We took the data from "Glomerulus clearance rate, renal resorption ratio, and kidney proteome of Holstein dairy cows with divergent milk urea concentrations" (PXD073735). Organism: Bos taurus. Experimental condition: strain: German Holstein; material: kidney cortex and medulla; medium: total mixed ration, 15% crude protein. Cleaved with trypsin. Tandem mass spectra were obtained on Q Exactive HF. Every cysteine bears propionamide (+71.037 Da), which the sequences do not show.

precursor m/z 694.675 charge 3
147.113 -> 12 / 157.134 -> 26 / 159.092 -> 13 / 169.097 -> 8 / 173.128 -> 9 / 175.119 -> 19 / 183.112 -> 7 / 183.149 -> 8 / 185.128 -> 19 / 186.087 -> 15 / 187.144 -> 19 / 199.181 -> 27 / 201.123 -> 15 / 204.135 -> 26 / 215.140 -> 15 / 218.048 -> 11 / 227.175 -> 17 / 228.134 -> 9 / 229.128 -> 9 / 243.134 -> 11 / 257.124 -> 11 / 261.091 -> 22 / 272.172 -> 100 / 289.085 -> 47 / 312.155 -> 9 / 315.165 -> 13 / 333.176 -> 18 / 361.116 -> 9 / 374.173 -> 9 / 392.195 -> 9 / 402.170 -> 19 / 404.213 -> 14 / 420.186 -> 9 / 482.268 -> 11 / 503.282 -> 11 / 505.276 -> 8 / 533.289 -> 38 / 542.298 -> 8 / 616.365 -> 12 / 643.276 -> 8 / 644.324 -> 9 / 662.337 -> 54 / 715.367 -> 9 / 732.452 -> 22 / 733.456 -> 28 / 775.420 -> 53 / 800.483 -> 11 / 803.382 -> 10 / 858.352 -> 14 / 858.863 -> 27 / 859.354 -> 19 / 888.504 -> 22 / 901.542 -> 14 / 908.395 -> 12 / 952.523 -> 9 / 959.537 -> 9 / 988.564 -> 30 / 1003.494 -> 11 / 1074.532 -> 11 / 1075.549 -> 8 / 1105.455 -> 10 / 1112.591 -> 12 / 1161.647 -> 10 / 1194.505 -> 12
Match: GAGAYICGEETALIESIEGK
How sure: very strong, 99%
Modifications: only the fixed ones
Molecular formula: C89H144N22O33S
Theoretical neutral mass: 2080.9987 Da
Explained intensity: 31%
Source protein: NADH dehydrogenase [ubiquinone] flavoprotein 1, mitochondrial (NDUFV1, P25708)
Position in protein: 200-219
Neutral mass: 2081.003 Da
Order taken from the database: G1-G3, I6-T11, S16-I17
Peak labels:
  147.113 y1
  186.087 b3
  204.135 y2
  229.128 a4
  257.124 b4
  315.165 y3-H2O
  333.176 y3
  361.116 internal CGE
  392.195 a5
  420.186 b5
  533.289 y5
  644.324 y6-H2O
  662.337 y6
  775.420 y7
  888.504 y8
  959.537 y9
  1105.455 b11-H2O
  1194.505 b12